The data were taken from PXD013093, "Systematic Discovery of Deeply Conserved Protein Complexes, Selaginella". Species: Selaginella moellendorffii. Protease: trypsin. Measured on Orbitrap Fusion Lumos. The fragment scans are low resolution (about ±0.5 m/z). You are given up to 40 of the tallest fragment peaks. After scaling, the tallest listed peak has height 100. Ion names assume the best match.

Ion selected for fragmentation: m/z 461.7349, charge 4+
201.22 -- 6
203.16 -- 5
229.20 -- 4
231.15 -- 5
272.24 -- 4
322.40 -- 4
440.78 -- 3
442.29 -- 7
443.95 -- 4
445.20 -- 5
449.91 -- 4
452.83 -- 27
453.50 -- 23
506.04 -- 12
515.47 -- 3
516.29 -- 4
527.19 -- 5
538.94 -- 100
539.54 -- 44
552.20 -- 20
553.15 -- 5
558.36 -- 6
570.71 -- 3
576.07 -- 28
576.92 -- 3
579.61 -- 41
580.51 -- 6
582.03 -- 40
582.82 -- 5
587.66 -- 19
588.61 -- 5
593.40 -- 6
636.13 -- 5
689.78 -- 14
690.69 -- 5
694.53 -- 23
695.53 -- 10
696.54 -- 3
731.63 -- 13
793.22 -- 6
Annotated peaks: 203.16 [a(2)] | 231.15 [b(2)] | 538.94 [y(15) 3+] | 552.20 [y(10) 2+] | 579.61 [b(11) 2+] | 582.03 [y(16) 3+] | 587.66 [y(11) 2+] | 689.78 [y(13) 2+]
Proposed sequence: TEVHGFAGDDQLKDALK
Reliability: 0.99
PTMs: none
Chemical formula: C80H126N22O28
Monoisotopic mass: 1842.9112 Da
Precursor error: -0.4 ppm
Backbone bonds with an ion: 6 of 16
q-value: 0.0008
Order not shown by the fragments: V3-H4, G5-F6, G8-Q11, L12-K17